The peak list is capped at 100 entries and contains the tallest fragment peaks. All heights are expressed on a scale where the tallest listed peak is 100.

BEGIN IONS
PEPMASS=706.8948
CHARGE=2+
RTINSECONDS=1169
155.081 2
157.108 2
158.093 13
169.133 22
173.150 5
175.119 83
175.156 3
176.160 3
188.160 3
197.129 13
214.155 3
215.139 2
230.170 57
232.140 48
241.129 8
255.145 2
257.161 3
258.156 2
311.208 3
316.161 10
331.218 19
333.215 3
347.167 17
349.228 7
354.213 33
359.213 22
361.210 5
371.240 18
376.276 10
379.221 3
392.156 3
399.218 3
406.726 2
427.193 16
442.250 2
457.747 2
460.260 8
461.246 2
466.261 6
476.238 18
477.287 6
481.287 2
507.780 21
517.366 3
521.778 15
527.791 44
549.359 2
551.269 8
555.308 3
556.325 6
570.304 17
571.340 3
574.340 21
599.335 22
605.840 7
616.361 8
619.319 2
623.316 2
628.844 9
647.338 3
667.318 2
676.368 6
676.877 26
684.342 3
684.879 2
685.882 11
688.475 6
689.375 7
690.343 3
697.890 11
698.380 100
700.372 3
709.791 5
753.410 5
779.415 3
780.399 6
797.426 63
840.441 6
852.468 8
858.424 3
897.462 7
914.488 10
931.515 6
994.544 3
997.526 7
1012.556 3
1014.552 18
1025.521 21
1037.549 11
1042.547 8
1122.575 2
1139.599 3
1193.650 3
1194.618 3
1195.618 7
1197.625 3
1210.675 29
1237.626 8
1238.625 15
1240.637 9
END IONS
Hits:
1. [+229.1629]-ETRPGSGQPVR (near certain)
Precursor error: +1.1 ppm | Share of listed intensity explained: 62% | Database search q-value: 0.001 | Protein: Putative protein-lysine deacylase ABHD14B (Abhd14b, Q8VCR7) | Location: 22-32 | Measured neutral mass: 1411.775 Da
Fragment annotation:
698.380	parent-NH3^2+
175.119	y1
797.426	y8
230.170	intact tag
527.791	y10^2+
354.213	y3-NH3
599.335	b3-NH3
169.133	int PV-CO
359.213	b1
1025.521	b8-NH3
331.218	a1
1014.552	a8
371.240	y3
570.304	b9^2+
427.193	int PGSGQ
521.778	b8^2+
158.093	y1-NH3
197.129	int PV
1037.549	y10-NH3
697.890	parent-H2O^2+
914.488	b7
460.260	b2
1042.547	b8
616.361	b3
897.462	b7-NH3
780.399	y8-NH3
556.325	y5
840.441	b6-NH3
753.410	b5-NH3
257.161	y2-NH3
700.372	y7
779.415	y8-H2O
1139.599	b9
399.218	y8^2+
457.747	b7^2+
157.108	y1-H2O
1122.575	b9-NH3
258.156	int TR
155.081	int PG
442.250	b2-H2O
481.287	y4-H2O

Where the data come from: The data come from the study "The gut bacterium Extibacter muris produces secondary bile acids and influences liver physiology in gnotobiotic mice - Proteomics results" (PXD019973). Organism of origin: Mus musculus. Sample details: material: liver. The protease used was trypsin. Mass spectrometer: Q Exactive HF.